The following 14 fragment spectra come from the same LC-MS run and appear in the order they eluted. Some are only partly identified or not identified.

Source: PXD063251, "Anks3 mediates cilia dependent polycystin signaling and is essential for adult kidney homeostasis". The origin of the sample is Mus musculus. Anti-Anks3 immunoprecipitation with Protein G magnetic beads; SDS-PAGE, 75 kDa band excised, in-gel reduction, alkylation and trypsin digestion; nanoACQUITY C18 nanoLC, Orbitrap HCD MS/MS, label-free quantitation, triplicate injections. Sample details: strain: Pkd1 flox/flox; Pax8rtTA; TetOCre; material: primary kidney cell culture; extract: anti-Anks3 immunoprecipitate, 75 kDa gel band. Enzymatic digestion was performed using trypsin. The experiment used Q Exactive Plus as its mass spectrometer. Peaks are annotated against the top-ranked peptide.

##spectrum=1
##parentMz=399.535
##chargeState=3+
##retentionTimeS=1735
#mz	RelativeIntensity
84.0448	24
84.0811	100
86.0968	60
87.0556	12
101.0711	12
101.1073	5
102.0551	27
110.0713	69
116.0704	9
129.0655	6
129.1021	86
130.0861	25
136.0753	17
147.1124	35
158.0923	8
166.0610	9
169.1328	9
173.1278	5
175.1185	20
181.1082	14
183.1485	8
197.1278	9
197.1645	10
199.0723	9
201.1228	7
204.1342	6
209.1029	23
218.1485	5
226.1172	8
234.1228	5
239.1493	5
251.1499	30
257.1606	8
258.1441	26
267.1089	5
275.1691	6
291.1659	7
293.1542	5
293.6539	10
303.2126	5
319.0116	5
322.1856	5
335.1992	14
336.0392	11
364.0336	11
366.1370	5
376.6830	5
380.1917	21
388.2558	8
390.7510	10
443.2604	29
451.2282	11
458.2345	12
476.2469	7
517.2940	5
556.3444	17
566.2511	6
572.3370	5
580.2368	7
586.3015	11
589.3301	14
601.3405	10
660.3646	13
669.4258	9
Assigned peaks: imm. K-NH3 84.0811; y1-H2O+ 129.1021; imm. H 110.0713; imm. L/I 86.0968; y1+ 147.1124; b2+ 251.1499; imm. E 102.0551; y2-NH3+ 258.1441; y1-NH3+ 130.0861; imm. E-H2O 84.0448; b3+ 380.1917; imm. Q 101.0711; imm. N 87.0556; b4+ 451.2282; y3+ 388.2558; y2-H2O+ 257.1606; b4++ 226.1172; y2+ 275.1691; b5+ 566.2511; y4+ 517.2940; imm. K 101.1073
Suggested sequence: LHEAN[Deamidated]NELQK
Confidence: moderate
Not ruled out: LHEANN[Deamidated]ELQK (very weak)

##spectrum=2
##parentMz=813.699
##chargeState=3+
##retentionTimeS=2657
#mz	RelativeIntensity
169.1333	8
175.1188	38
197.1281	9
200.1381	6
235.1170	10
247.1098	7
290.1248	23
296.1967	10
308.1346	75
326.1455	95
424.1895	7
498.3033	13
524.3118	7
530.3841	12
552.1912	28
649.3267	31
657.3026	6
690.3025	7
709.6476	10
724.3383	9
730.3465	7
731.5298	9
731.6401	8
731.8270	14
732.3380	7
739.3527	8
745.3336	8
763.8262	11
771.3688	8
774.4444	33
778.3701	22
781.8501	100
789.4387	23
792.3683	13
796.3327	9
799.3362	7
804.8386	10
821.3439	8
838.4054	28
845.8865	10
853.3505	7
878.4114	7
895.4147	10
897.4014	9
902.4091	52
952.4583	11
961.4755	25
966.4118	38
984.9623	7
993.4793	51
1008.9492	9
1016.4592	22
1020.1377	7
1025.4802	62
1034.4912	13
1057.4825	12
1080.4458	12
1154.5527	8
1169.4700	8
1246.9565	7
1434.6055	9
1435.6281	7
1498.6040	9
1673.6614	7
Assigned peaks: b3+ 326.1455; b3-H2O+ 308.1346; y19-CH4SO++ 1025.4802; y1+ 175.1188; p-CH4SO+++ 792.3683; y19++ 1057.4825; int PVV 296.1967; y7+ 796.3327; y18++ 1008.9492; b13++ 745.3336; y8+ 853.3505
Suggested sequence: TSHPVVIDM[Dioxidation]PEHNPGQM[Oxidation]GGTMR
Confidence: very weak
Not ruled out: TSHPVVIDM[Dioxidation]PEHNPGQMGGTM[Oxidation]R (very weak)

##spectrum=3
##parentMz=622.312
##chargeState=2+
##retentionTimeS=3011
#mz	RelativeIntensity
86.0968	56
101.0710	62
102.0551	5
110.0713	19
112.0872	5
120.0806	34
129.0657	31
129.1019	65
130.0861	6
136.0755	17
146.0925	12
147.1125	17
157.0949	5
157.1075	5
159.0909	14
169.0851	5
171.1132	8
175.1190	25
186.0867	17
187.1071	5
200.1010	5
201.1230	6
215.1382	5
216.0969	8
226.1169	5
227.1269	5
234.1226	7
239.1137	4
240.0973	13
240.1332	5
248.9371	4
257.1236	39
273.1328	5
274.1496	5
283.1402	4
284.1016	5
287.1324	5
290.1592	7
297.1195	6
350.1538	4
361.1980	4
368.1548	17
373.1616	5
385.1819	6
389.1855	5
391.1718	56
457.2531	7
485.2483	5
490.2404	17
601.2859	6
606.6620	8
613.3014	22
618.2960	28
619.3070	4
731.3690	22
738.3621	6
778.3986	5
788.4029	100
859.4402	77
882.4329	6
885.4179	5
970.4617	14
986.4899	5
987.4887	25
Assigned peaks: y6+ 788.4029; y7+ 859.4402; a2+ 101.0710; imm. L/I 86.0968; b3+ 257.1236; b2+ 129.0657; y4+ 618.2960; y8+ 987.4887; y1+ 175.1190; p-H2O++ 613.3014; int GQ 186.0867; b4-NH3+ 368.1548; y3+ 490.2404; y8-NH3+ 970.4617; imm. W 159.0909; b3-NH3+ 240.0973; int GL 171.1132; b4+ 385.1819; y8-H2O++ 485.2483; imm. E 102.0551; imm. R-NH3 112.0872; y1-H2O+ 157.1075; int QA 200.1010; b3-H2O+ 239.1137; y2+ 361.1980
Suggested sequence: AGQQAGLQEWR
Confidence: moderate
Not ruled out: none

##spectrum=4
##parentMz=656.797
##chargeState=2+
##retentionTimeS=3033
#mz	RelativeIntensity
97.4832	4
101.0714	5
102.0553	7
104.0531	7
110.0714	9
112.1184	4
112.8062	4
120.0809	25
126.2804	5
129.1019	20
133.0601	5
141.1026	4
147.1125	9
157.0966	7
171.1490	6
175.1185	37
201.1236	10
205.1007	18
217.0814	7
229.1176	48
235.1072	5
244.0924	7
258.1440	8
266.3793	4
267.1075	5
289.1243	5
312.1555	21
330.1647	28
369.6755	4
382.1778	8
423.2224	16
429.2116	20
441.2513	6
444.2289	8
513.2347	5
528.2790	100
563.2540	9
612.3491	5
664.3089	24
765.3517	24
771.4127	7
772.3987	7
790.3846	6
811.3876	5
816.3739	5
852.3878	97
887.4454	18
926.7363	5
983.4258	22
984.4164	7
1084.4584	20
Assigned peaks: nothing assigned
Suggested sequence: none found

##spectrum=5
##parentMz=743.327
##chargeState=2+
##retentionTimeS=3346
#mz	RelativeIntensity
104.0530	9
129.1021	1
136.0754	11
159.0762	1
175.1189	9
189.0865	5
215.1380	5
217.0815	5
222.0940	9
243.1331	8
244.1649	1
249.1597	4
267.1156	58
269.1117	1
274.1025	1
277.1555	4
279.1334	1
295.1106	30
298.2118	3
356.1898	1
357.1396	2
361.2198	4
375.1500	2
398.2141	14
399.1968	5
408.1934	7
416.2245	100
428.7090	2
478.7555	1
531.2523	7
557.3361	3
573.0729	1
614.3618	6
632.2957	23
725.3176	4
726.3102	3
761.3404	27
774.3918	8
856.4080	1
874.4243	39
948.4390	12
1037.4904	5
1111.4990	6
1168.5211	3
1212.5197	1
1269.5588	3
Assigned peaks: y8+ 948.4390; imm. Y 136.0754; y1+ 175.1189; y7+ 774.3918; y6+ 614.3618; y9+ 1111.4990; b2+ 217.0815; a2+ 189.0865; y3+ 361.2198; y11+ 1269.5588; y5+ 557.3361; b4-H2O+ 357.1396; b4+ 375.1500; b3+ 274.1025
Suggested sequence: SEGTYC[Propionamide]C[Carbamidomethyl]GPVSVR
Confidence: strong
Not ruled out: none
Calculated monoisotopic mass: 1484.6388 Da
Explained intensity: 17%
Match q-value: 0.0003

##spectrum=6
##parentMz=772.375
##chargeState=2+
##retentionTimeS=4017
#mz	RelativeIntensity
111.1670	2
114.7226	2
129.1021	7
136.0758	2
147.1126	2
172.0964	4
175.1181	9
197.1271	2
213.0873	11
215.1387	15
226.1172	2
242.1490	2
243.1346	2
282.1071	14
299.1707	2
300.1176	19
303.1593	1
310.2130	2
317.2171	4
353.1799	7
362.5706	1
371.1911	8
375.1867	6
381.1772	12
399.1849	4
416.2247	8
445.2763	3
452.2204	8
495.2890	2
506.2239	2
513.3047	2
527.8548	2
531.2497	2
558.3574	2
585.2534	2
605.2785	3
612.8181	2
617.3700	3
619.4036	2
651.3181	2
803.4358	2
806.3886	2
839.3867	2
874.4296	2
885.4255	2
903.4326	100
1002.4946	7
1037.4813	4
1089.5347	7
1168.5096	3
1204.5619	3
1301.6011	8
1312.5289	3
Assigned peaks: y7+ 903.4326; int PDS 300.1176; a2+ 215.1387; int PDS-H2O 282.1071; int PD 213.0873; y1+ 175.1181; y11+ 1301.6011; y7++ 452.2204; y8+ 1002.4946; y9+ 1089.5347; int PDSV 399.1849; y10+ 1204.5619; y6+ 806.3886; y7-H2O+ 885.4255; y11++ 651.3181; int VP 197.1271; b2+ 243.1346; int PQ 226.1172
Suggested sequence: ELPDSVPQE[Methyl]C[Carbamidomethyl]TVR
Confidence: strong
Not ruled out: none
Calculated monoisotopic mass: 1542.7348 Da
Explained intensity: 66%
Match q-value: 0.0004

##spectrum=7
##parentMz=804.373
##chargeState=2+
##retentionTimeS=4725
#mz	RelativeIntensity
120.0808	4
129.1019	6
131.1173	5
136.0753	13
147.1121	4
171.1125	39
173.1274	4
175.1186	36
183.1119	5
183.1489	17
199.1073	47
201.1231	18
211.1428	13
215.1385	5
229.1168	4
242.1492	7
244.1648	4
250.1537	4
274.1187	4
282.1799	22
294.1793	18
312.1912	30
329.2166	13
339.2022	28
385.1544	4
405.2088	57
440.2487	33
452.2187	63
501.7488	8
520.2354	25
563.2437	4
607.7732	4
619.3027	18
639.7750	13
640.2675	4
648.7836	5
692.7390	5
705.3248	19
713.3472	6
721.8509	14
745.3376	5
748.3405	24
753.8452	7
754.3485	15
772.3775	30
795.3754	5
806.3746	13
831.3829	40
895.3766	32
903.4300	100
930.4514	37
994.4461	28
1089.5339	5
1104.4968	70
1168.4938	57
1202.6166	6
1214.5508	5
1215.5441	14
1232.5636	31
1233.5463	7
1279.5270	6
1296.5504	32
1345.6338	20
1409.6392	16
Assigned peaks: y9-CH4SO+ 1104.4968; y3+ 405.2088; y9+ 1168.4938; b2+ 199.1073; y7-CH4SO+ 831.3829; a2+ 171.1125; y8-CH4SO+ 930.4514; y1+ 175.1186; b4+ 440.2487; y10+ 1296.5504; y7+ 895.3766; p-CH4SO++ 772.3775; b3+ 312.1912; y8+ 994.4461; int PLQ 339.2022; y4+ 520.2354; y6+ 748.3405; y11-CH4SO+ 1345.6338; y11++ 705.3248; int EV-CO 201.1231; b3-H2O+ 294.1793; y5+ 619.3027; int PL-CO 183.1489; y11+ 1409.6392; y12-CH4SO++ 721.8509; y10-H2O++ 639.7750; int PL 211.1428; y12++ 753.8452; int LQ 242.1492; y10-NH3+ 1279.5270; y12-NH3++ 745.3376; p-H2O++ 795.3754; y10++ 648.7836; y10-NH3++ 640.2675; int C[Propionamide]V 274.1187; int EV 229.1168
Suggested sequence: TPLQC[Propionamide]VM[Oxidation]EVDTER
Confidence: strong
Not ruled out: none
Calculated monoisotopic mass: 1606.7331 Da
Explained intensity: 69%
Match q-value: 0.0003

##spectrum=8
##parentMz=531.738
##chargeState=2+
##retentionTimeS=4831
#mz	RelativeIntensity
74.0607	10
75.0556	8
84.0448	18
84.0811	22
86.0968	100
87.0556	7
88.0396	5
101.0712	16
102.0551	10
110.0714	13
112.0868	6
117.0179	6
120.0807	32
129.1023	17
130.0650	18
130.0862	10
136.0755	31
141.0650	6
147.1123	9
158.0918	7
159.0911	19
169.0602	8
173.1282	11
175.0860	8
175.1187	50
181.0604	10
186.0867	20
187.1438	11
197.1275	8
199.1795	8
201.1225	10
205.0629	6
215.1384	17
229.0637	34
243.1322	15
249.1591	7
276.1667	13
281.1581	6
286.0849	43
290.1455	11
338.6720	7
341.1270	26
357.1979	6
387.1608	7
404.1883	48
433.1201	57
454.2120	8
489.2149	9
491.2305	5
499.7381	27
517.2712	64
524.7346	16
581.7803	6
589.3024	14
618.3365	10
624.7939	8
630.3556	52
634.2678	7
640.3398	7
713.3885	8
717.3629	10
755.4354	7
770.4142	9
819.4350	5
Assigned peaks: imm. L/I 86.0968; y4+ 517.2712; b4+ 433.1201; y5+ 630.3556; y1+ 175.1187; y3+ 404.1883; b3+ 286.0849; b2+ 229.0637; p-CH4SO++ 499.7381; y2+ 290.1455; y7-CH4SO+ 770.4142; y6-CH4SO+ 713.3885; imm. N 87.0556; y3-NH3+ 387.1608; y1-NH3+ 158.0918; imm. R-NH3 112.0868; int GM[Oxidation] 205.0629; imm. D 88.0396
Suggested sequence: MN[Ammonia-loss]GM[Oxidation]LLNDR
Confidence: moderate
Not ruled out: none

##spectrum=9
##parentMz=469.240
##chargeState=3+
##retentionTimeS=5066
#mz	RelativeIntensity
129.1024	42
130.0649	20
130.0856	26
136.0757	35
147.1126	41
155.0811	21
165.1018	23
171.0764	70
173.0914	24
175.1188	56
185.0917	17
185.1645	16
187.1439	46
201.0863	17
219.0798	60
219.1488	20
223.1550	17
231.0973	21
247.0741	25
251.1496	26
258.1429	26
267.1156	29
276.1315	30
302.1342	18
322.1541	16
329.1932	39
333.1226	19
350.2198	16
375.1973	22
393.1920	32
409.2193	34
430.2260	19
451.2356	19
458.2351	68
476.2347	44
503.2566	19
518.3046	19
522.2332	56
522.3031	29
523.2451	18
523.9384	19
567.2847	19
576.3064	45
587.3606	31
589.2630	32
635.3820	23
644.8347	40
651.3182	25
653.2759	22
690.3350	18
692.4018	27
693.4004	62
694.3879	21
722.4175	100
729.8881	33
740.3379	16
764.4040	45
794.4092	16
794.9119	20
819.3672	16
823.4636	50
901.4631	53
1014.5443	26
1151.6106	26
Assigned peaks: nothing assigned
Suggested sequence: unknown

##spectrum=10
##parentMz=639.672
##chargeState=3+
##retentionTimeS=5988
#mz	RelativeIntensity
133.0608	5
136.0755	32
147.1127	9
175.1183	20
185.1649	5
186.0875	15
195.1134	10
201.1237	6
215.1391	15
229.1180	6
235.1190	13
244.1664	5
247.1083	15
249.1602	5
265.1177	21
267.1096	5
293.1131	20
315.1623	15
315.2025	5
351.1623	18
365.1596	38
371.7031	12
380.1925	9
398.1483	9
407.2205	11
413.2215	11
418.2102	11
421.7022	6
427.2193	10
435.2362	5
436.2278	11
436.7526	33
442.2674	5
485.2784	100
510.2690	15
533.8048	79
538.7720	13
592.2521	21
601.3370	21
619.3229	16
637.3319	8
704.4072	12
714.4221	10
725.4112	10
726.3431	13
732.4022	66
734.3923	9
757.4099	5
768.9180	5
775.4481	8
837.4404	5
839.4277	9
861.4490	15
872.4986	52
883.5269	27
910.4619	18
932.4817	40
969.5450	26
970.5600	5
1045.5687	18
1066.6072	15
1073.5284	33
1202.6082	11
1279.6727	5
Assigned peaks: y6+ 732.4022; y8+ 932.4817; imm. Y 136.0755; y1+ 175.1183; y9+ 1045.5687; b6-H2O+ 619.3229; a2+ 215.1391; y7+ 861.4490; y3-NH3+ 418.2102; b8++ 436.2278; b8-H2O++ 427.2193; b3+ 380.1925; b7+ 734.3923; b6+ 637.3319; y14++ 768.9180; y11+ 1279.6727; y3+ 435.2362; y15++ 837.4404
Suggested sequence: EIHGSLPHLAEPSLPYR at M+1
Confidence: very strong
Not ruled out: none
Calculated monoisotopic mass: 1914.9952 Da
Explained intensity: 27%
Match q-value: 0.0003

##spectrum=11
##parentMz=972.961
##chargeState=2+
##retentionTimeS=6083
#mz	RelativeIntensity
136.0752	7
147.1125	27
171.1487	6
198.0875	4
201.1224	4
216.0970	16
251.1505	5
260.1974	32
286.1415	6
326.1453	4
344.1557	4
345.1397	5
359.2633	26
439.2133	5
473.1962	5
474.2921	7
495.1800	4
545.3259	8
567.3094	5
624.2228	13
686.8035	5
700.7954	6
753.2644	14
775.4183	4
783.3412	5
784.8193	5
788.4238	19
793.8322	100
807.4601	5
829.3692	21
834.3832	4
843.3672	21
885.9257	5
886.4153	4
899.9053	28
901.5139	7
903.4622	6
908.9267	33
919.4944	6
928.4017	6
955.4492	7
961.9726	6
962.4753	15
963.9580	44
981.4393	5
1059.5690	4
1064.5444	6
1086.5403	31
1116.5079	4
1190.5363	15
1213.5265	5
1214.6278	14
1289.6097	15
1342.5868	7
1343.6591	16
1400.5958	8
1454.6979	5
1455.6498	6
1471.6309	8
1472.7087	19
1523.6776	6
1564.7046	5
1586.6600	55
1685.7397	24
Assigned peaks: b15++ 793.8322; b15+ 1586.6600; p-H2O++ 963.9580; y16++ 908.9267; y2+ 260.1974; y10+ 1086.5403; b17++ 899.9053; y1+ 147.1125; y3+ 359.2633; b16+ 1685.7397; b16++ 843.3672; y13+ 1472.7087; b3+ 216.0970; y12+ 1343.6591; y11+ 1214.6278; y5+ 545.3259; b14+ 1471.6309; b13+ 1400.5958; y4+ 474.2921; imm. Y 136.0752; int VAD 286.1415; b13++ 700.7954; int SQE 345.1397; b5+ 473.1962; b15-H2O++ 784.8193; y13-H2O+ 1454.6979; y7+ 807.4601; b4-H2O+ 326.1453; b4+ 344.1557; b3-H2O+ 198.0875
Suggested sequence: GASQEEEKGAEYVADVLK with a sodium ion in place of a proton (+21.982 Da); the site is not settled
Confidence: strong
Not ruled out: none

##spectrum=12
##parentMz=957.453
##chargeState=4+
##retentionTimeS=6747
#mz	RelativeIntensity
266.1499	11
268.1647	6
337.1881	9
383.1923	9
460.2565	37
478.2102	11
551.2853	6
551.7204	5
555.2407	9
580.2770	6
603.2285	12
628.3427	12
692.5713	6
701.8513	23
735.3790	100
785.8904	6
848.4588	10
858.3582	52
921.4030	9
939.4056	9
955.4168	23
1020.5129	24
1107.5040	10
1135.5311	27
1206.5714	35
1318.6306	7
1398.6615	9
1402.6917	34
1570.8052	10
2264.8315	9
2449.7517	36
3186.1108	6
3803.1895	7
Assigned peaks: y6+ 735.3790; b8+ 858.3582; int PPPPA 460.2565; y11+ 1206.5714; y13+ 1402.6917; y10+ 1135.5311; y9+ 1020.5129; y13++ 701.8513; b9+ 955.4168; int PPA 266.1499; y7+ 848.4588; y15+ 1570.8052; int PAPSDS 555.2407; int PPAA 337.1881; int PVAD 383.1923; y15++ 785.8904; y4+ 551.2853; int APV 268.1647
Suggested sequence: DPPAAENYPPPPAPAPSDSSEPAPAPVADGDIPSQFTR at M+1
Confidence: strong
Not ruled out: none
Calculated monoisotopic mass: 3824.7806 Da
Explained intensity: 74%
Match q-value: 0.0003

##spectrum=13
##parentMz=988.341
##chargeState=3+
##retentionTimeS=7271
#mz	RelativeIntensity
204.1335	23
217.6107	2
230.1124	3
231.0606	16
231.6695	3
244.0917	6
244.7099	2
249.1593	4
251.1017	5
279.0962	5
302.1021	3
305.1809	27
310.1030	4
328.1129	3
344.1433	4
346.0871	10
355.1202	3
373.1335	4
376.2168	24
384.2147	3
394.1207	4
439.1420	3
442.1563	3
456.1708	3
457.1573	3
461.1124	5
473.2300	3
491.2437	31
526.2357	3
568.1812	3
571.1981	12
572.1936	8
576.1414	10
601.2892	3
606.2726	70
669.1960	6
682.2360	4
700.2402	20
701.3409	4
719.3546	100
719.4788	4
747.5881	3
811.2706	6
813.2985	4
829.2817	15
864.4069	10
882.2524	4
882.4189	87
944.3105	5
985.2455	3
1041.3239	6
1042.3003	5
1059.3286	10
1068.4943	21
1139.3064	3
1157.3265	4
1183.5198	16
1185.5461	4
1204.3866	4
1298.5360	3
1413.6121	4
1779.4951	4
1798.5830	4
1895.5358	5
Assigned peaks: y7+ 719.3546; y8+ 882.4189; y6+ 606.2726; y5+ 491.2437; y3+ 305.1809; y4+ 376.2168; y2+ 204.1335; y9+ 1068.4943; b7-H3PO4+ 700.2402; int DD 231.0606; y10+ 1183.5198; b8-H3PO4+ 829.2817; b6-H3PO4+ 571.1981; int DDD 346.0871; b10-H3PO4+ 1059.3286; y8-H2O+ 864.4069; b3+ 244.0917; int DY-CO 251.1017; b9-H3PO4+ 944.3105; int DY 279.0962; int DDDD 461.1124; y7-H2O+ 701.3409; b4+ 373.1335; int LDD 344.1433; int DDY 394.1207; y11+ 1298.5360; b5-H3PO4+ 456.1708; b10-H2O+ 1139.3064; y5-H2O+ 473.2300; int ATG 230.1124; b4-H2O+ 355.1202; y9-NH3++ 526.2357
Suggested sequence: GDAET[Phospho]DEEDDYDDDDDWYLDDATGK
Confidence: strong
Not ruled out: none
Calculated monoisotopic mass: 2961.9986 Da
Explained intensity: 81%
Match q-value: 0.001

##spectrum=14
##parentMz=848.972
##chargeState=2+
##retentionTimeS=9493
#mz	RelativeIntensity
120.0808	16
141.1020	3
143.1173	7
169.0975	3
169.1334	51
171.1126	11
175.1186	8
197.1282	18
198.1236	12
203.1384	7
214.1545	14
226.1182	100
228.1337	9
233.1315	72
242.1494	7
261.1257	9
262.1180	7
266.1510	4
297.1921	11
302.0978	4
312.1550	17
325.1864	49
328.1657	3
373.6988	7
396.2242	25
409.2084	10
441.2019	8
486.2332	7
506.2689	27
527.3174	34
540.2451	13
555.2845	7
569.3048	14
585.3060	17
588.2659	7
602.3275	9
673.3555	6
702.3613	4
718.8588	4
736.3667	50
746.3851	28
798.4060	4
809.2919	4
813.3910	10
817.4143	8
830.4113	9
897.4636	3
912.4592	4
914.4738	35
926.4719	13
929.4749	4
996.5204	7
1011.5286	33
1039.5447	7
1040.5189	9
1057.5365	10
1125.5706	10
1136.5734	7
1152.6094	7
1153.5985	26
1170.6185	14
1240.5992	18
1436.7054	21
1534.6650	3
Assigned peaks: int NLP 325.1864; y5+ 527.3174; b10-NH3+ 1153.5985; int PQVA 396.2242; b5-NH3+ 585.3060; imm. F 120.0808; a2+ 214.1545; b10+ 1170.6185; b8-NH3+ 926.4719; b9+ 1057.5365; b7-NH3+ 813.3910; b7+ 830.4113; b9-NH3+ 1040.5189; b5+ 602.3275; y2+ 203.1384; b2+ 242.1494; b4-NH3+ 486.2332; b10-H2O+ 1152.6094
Suggested sequence: QIFNVNNLNLPQVAL
Confidence: strong
Not ruled out: none
Calculated monoisotopic mass: 1695.9308 Da
Explained intensity: 29%
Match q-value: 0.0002